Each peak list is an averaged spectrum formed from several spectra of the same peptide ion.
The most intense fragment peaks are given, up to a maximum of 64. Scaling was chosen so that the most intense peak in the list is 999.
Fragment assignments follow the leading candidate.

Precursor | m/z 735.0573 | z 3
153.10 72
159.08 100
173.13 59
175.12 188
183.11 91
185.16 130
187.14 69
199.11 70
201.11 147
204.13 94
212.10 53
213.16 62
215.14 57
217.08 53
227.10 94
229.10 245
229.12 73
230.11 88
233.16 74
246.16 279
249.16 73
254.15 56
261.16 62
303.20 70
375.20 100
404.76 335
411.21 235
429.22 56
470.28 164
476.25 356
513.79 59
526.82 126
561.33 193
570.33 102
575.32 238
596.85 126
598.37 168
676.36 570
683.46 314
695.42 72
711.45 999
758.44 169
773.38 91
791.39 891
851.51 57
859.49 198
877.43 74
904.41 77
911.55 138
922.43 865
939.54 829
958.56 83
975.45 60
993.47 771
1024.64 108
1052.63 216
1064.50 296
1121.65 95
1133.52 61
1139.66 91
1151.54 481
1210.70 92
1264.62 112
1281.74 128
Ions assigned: 175.12 y1, 246.16 y2, 375.20 y3, 476.25 y4, 575.32 y5, 676.36 y6, 791.39 y7, 922.43 y8, 993.47 y9, 1064.50 y10, 1151.54 y11, 1264.62 y12, 215.14 b2, 598.37 b5, 711.45 b6, 404.76 b7 2+, 939.54 b8, 470.28 b8 2+, 1052.63 b9, 526.82 b9 2+, 1139.66 b10, 570.33 b10 2+, 1210.70 b11, 1281.74 b12, 230.11 y4-NH3 2+, 773.38 y7-H2O, 904.41 y8-H2O, 975.45 y9-H2O, 1133.52 y11-H2O, 1121.65 b10-H2O, 561.33 b10-H2O 2+, 596.85 b11-H2O 2+, 187.14 a2, 683.46 a6, 911.55 a8, 1024.64 a9, 159.08 int(SA), 201.11 int(PM-CO), 217.08 int(DT), 229.10 int(PM), 429.22 int(PMLS)
Possible identities: {"TIRLNIPMLSAAMDTVTEAR": "almost certain"}
Elemental formula: C93H163N27O30S2
Explained intensity: 83%
Bonds covered: 16 of 19
Source protein: Inosine-5'-monophosphate dehydrogenase (guaB, P0ADG7)

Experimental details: This one is from Escherichia coli. Fragmentation technique: HCD.